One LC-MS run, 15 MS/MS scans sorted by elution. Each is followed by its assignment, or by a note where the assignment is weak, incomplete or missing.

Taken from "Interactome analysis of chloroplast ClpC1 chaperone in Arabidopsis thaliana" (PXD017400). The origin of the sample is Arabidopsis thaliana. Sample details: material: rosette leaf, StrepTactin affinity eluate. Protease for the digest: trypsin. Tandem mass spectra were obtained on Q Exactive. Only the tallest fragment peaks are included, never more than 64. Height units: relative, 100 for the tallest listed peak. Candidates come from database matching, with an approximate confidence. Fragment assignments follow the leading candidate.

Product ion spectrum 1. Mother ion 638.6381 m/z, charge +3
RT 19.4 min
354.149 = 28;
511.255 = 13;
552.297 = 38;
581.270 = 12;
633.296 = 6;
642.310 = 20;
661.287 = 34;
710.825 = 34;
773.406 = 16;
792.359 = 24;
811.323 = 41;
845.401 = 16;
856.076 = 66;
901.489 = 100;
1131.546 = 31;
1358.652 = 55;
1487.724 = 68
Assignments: y10++ = 552.297; y15++ = 845.401; b5 = 581.270; b7 +DD = 811.323; b12++ = 661.287; b13++ +V = 710.825; b14++ +Y = 792.359
Interpretation: SHENIDDPARADVYKPS (prob. 0.90)
Modifications: none
Mass error: +0.5 ppm
Order not shown by the fragments: S1-H2, E3-I5, P8-D12, K15-S17

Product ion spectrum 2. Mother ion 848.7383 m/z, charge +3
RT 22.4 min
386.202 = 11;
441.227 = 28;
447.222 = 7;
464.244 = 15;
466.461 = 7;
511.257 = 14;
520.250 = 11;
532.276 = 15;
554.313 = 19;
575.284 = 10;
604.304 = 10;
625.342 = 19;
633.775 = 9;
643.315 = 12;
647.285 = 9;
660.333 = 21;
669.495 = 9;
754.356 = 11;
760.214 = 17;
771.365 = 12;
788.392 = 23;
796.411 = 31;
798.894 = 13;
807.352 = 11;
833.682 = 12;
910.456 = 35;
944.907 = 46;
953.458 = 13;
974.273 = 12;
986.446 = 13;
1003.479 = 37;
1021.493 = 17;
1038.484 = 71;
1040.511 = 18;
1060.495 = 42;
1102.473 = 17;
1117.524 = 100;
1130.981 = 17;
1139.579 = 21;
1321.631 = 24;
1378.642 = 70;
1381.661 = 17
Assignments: y4 = 532.276; y5 +Q = 660.333; y6 +Q = 788.392; y8 +SQ = 1003.479; y9 +G = 1060.495; y10 +G = 1117.524; y12 +GF = 1321.631; y13 +G = 1378.642; b3 +(cam)-VFH = 441.227; b4 +L = 554.313; b5 +A = 625.342; b7 +GN = 796.411; b8 +N = 910.456; b15++ = 771.365; y3-H2O = 386.202; y5-NH3 = 643.315; y8-NH3 = 986.446; b8-NH3++ = 447.222; b9-NH3 = 1021.493; b10-NH3++ = 575.284
Interpretation: (cam)-VFHLAGNNQQGGFGGSQQQQEQK (prob. 0.45) / VFH(cam)LAGNNQQGGFGGSQQQQEQK (prob. 0.30) / something else (prob. 0.25)
The peaks do not settle the modification site.

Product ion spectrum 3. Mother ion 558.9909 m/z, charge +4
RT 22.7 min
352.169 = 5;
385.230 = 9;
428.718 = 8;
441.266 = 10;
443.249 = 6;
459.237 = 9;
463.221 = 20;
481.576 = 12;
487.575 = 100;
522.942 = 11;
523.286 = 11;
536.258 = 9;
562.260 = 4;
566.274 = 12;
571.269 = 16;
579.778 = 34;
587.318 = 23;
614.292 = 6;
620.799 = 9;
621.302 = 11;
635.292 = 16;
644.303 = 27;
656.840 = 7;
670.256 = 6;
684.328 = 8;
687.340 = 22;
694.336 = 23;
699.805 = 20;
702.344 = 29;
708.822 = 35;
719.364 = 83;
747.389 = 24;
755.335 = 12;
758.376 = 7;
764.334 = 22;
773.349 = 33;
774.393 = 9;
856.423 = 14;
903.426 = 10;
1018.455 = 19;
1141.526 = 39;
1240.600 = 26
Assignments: y3 +HFR = 459.237; y5 +PY = 719.364; y6 +H = 856.423; y6++ = 428.718; y8++ +TN = 536.258; y9++ +S = 579.778; y10++ +E = 644.303; y11++ +E = 708.822; y12++ +E = 773.349; y5-NH3 = 702.344; y9-NH3 = 1141.526; y9-NH3++ = 571.269; y10-H2O++ = 635.292; y11-H2O++ = 699.805; y12-H2O++ = 764.334; b8-H2O = 670.256
Interpretation: GGGSGEGWEEESTNHPYHFR (prob. 0.90)
Modifications: none
Mass error: +3.9 ppm
Order not shown by the fragments: G1-W8, T13-N14, P16-Y17, H18-R20

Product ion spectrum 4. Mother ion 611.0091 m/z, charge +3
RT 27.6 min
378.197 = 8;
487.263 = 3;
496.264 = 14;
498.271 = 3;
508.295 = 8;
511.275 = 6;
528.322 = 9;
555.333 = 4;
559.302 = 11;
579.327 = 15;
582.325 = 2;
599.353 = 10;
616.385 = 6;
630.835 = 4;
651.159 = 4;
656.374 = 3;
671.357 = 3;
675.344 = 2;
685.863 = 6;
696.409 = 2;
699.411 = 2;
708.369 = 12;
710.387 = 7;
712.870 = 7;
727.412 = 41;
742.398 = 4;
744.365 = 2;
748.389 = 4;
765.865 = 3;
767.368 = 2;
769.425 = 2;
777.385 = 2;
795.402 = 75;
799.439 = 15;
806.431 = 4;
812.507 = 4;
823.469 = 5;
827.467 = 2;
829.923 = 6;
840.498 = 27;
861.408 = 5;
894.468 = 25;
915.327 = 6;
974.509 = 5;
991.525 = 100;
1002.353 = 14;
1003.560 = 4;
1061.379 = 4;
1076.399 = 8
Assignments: y5 = 579.327; y6 +E = 708.369; y7 +S = 795.402; y8 +V = 894.468; y9 +P = 991.525; y9++ = 496.264; b6 = 599.353; b7 +Q = 727.412; b8 +I = 840.498; y7-H2O = 777.385; y9-H2O++ = 487.263; b6-NH3 = 582.325; b7-NH3 = 710.387; b8-NH3 = 823.469; a8 = 812.507
Interpretation: ATGK(cam)IAQIPVSEAYLGR (prob. 0.40) / (cam)-ATGKIAQIPVSEAYLGR (prob. 0.35) / something else (prob. 0.25)
The peaks do not settle the modification site.

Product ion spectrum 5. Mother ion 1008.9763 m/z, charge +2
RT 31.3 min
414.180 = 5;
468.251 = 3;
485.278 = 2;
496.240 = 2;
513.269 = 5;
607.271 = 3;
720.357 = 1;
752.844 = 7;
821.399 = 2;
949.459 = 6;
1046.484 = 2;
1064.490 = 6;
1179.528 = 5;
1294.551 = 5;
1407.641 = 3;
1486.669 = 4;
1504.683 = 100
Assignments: y5 = 607.271; y6 +I = 720.357; y7 +T = 821.399; y8 +Q = 949.459; y9 +N(deam) = 1064.490; y10 +D = 1179.528; y11 +D = 1294.551; y12 +L = 1407.641; y13 +P = 1504.683; y13++ = 752.844; b5 = 513.269; y9-H2O = 1046.484; y13-H2O = 1486.669; b5-NH3 = 496.240; a5 = 485.278
Interpretation: ADLNVPLDDN(deam)QTITDDTR (prob. 0.98)
Modifications: deamidation on N10
Mass error: +4.8 ppm
Organism: Arabidopsis thaliana
Order not shown by the fragments: A1-V5, T14-R18

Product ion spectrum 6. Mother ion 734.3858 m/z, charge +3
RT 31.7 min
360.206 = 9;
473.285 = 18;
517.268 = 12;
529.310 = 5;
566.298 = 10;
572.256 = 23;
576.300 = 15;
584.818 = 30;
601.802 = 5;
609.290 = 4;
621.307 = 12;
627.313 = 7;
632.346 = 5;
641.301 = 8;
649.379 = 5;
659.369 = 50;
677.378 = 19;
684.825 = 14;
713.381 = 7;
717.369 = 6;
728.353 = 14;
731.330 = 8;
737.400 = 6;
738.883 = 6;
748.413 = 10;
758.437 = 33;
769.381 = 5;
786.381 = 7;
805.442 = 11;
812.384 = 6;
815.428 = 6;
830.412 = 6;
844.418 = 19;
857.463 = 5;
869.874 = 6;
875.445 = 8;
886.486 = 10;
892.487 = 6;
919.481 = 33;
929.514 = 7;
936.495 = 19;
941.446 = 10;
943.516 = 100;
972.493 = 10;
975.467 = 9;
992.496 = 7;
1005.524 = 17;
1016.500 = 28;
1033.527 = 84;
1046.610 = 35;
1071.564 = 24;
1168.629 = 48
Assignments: y3 +QGR = 360.206; y4 +L = 473.285; y5 +W = 659.369; y6 +V = 758.437; y7 +Q = 886.486; y8 +G = 943.516; y9 +Q = 1071.564; y10 +P = 1168.629; y10++ = 584.818; b5 = 677.378; b6 +A = 748.413; b7 +G = 805.442; b8 +N = 919.481; b9 +N = 1033.527; b9++ = 517.268; y10-NH3++ = 576.300; b9-NH3 = 1016.500; b11-NH3++ = 621.307; b18-NH3++ = 1005.524
Interpretation: RPFYLAGNNPQGQVWLQGR (prob. 0.99)
Modifications: none
Mass error: +3.0 ppm
Order not shown by the fragments: R1-L5, Q17-R19

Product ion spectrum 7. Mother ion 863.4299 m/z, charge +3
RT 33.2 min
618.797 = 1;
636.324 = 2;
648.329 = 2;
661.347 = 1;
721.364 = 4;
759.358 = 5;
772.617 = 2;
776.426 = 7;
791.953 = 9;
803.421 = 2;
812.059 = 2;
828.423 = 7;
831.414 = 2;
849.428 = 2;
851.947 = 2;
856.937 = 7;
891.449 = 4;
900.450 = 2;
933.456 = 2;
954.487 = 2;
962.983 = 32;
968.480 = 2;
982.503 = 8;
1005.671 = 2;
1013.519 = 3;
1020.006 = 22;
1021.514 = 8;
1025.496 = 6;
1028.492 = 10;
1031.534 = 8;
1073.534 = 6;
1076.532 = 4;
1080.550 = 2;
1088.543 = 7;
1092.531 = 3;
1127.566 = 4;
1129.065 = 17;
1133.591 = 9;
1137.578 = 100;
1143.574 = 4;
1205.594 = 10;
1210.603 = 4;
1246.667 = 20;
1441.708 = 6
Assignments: y7 = 849.428; y10 +LNE = 1205.594; y12 +HV = 1441.708; y12++ = 721.364; y14++ +TI = 828.423; y15++ +G = 856.937; y17++ +PD = 962.983; y18++ +N = 1020.006; y19++ +L = 1076.532; y7-H2O = 831.414
Interpretation: ATYTLNPDGTIHVLNETWSN(deam)GKR (prob. 0.80) / something else (prob. 0.20)

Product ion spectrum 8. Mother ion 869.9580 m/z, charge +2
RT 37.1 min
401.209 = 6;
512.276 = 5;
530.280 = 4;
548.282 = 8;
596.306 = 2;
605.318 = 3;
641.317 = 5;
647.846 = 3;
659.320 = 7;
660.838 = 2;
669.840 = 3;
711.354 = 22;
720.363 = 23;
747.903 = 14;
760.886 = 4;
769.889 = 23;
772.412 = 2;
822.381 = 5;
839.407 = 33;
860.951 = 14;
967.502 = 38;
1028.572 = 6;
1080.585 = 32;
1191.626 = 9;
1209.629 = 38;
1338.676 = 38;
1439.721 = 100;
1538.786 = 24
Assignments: y3 +RPE = 401.209; y4 +F = 548.282; y5 +Y = 711.354; y6 +Q = 839.407; y7 +K = 967.502; y8 +L = 1080.585; y9 +E = 1209.629; y9++ = 605.318; y11 +TE = 1439.721; y11++ = 720.363; y12 +V = 1538.786; y12++ = 769.889; b5 = 530.280; b6 +E = 659.320; b7 +L = 772.412; b9 +KQ = 1028.572; b10 +Y = 1191.626; b12++ +FR = 747.903; y6-NH3 = 822.381; y12-H2O++ = 760.886; b5-H2O = 512.276; b6-H2O = 641.317; b11-H2O++ = 660.838; precursor-H2O++ = 860.951
Interpretation: SLVTEELKQYFRPE (prob. 0.99)
Modifications: none
Mass error: +4.4 ppm
Order not shown by the fragments: S1-L2, T4-E5, P13-E14

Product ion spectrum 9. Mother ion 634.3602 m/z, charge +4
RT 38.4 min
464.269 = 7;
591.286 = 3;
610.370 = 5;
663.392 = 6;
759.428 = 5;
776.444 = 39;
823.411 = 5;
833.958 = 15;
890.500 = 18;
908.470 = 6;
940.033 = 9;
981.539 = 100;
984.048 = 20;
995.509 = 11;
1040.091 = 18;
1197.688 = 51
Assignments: y10 = 1197.688; y11++ +K = 663.392; y13++ +PE = 776.444; y14++ +D = 833.958; y15++ +I = 890.500; y16++ +V = 940.033; y18++ +LS = 1040.091
Interpretation: AVDAVLSVIDPEKPEIVDLRDIK (prob. 0.90)
Modifications: none
Mass error: +4.5 ppm
Order not shown by the fragments: A1-V5, L6-S7, P11-E12, P14-K23

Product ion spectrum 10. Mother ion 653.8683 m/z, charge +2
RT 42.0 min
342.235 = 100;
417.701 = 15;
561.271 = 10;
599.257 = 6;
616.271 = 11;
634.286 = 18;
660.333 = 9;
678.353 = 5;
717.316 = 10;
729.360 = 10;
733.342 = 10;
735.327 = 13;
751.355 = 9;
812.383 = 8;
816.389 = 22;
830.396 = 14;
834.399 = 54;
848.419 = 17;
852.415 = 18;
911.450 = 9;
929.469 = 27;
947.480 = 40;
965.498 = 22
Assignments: y3 +PIL = 342.235; b7 = 751.355; b8 +T = 852.415; b9 +L = 965.498; b7-H2O = 733.342; b8-H2O = 834.399; b9-H2O = 947.480
Interpretation: VTSVNSYTLPIL (prob. 0.75) / something else (prob. 0.25)

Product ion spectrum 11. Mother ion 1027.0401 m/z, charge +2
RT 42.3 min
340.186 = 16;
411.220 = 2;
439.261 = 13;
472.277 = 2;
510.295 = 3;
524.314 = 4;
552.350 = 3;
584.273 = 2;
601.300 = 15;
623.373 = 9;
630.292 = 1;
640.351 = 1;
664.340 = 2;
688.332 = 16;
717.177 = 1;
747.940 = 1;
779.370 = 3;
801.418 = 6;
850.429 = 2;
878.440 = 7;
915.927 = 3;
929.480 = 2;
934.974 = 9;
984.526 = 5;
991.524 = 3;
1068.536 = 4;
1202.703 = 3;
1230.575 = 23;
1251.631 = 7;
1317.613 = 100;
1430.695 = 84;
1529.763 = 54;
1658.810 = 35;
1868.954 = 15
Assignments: y5 = 601.300; y6 +S = 688.332; y7 +I = 801.418; y8 +Q = 929.480; y11 +N(-nh3)GF = 1230.575; y12 +S = 1317.613; y13 +I = 1430.695; y14 +V = 1529.763; y15 +E = 1658.810; y17 +PL = 1868.954; y17++ = 934.974; y18++ +L = 991.524; b5 = 524.314; b6 +V = 623.373; y5-NH3 = 584.273; internal PLE = 340.186; internal PLEV = 439.261
Interpretation: ALPLEVISN(-nh3)GFQISPEEAR (prob. 0.70) / something else (prob. 0.30)

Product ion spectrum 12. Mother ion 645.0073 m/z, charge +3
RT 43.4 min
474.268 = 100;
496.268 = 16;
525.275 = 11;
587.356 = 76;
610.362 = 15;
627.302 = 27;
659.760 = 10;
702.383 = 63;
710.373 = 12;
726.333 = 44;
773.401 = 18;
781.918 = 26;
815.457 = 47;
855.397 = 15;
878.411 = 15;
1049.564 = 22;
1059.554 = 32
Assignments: y4 = 474.268; y5 +I = 587.356; y6 +D(al) = 726.333; y9 +PLL = 1049.564; y9++ = 525.275; y14++ = 781.918; y14-NH3++ = 773.401
Interpretation: DAALNAIQSPLLDIGIER with an aluminium ion in place of three protons (+23.958 Da); the site is not settled (prob. 0.40) / something else (prob. 0.60)

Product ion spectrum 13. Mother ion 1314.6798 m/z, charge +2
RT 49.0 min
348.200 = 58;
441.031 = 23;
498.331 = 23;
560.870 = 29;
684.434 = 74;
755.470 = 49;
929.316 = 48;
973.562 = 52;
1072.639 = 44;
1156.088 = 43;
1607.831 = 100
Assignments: y6 = 684.434; y7 +A = 755.470; y9 +FA = 973.562; y10 +V = 1072.639; y15 = 1607.831
Interpretation: SFLLTN(deam)GSTVEGDAYVFAAPVDILK (prob. 0.60) / something else (prob. 0.40)

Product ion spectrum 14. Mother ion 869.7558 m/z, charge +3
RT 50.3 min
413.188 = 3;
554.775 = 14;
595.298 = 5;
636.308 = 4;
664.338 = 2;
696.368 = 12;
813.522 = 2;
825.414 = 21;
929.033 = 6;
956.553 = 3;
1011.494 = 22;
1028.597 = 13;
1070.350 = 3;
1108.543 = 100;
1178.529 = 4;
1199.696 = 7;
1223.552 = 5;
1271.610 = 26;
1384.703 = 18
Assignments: y6 = 696.368; y7 +E = 825.414; y8 +W = 1011.494; y9 +P = 1108.543; y9++ = 554.775; y10 +Y = 1271.610; y10++ = 636.308; y11 +I = 1384.703; b11 = 1223.552
Interpretation: VSFFDIDDNGIIYPWETYSGLR (prob. 0.90)
Modifications: none
Mass error: +4.8 ppm
Order not shown by the fragments: V1-I11, T17-R22

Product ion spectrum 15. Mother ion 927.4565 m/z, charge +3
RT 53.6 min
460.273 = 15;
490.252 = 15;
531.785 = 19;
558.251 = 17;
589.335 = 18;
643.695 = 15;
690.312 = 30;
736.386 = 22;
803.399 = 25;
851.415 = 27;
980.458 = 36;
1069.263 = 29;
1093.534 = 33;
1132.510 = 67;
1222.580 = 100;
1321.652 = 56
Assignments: y4 = 460.273; y6 +FE = 736.386; y7 +D = 851.415; y8 +E = 980.458; y9 +I = 1093.534; y10 +E = 1222.580; y11 +V = 1321.652; b7 = 690.312; b8 +I = 803.399; b11 +AEE = 1132.510
Interpretation: AATM(ox)VAEIAEEVEVVEIEDFEELAK (prob. 0.90)
Modifications: oxidation on M4
Mass error: +4.1 ppm
Order not shown by the fragments: A1-E7, A9-E11, V12-V14, F20-E21, E22-K25